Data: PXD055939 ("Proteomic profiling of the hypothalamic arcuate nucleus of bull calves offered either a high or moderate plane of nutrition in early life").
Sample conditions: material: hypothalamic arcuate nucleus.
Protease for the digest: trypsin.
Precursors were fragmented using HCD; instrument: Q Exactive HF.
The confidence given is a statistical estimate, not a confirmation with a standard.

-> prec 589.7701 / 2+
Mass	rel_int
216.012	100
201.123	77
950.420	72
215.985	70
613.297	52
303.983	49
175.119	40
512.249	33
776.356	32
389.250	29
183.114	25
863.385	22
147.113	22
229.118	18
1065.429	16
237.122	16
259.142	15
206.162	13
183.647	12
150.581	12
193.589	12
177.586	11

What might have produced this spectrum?
EVSSYTYSSR, probability 99%

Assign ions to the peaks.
{"175.119": "y1", "512.249": "y4", "613.297": "y5", "776.356": "y6", "863.385": "y7", "950.420": "y8", "229.118": "b2", "201.123": "a2"}

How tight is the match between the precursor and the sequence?
Compared with the calculated m/z (589.7698), the error amounts to +0.4 ppm.

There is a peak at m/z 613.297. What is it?
m/z 613.297 represents y5, namely the last 5 residues (TYSSR), charge 1+.

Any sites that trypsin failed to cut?
None present.